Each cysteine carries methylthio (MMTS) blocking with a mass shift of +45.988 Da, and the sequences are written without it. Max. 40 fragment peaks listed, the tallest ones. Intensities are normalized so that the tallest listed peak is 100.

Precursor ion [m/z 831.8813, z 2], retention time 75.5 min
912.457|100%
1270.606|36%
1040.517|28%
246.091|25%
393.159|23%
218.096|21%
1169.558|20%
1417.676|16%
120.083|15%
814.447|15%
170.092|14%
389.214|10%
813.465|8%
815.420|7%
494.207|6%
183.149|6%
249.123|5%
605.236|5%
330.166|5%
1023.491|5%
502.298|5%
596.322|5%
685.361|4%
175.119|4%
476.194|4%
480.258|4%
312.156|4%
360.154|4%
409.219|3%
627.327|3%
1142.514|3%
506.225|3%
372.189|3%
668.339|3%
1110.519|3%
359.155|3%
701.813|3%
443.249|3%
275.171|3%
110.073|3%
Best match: NMFTEQPSTFAYAR, confident
Modified residues: none
Molecular formula: C74H107N19O23S
Intensity explained: 75%
Bonds covered: 9 of 13
Protein: Mitochondrial 2-oxodicarboxylate carrier (Slc25a21, Q99JD3)
Position in protein: 141-154
Taxon: Rattus norvegicus
Ion assignments: 120.08 (F immonium); 175.12 (y1); 218.10 (a2); 246.09 (b2); 249.12 (internal-FT); 359.16 (internal-TEQ); 393.16 (b3); 409.22 (y3); 476.19 (b4-H2O); 480.26 (y4); 494.21 (b4); 506.23 (internal-FTEQ); 605.24 (b5-H2O); 627.33 (y5); 912.46 (y8); 1023.49 (y9-NH3); 1040.52 (y9); 1169.56 (y10); 1270.61 (y11); 1417.68 (y12)

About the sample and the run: The sample under study is from Rattus norvegicus. The sample: strain: BXH6 recombinant inbred; material: liver; genotype: Tuft1 nonsense mutant. Protein cleavage by trypsin. Tandem mass spectra were obtained on Orbitrap Exploris 480 by means of HCD fragmentation.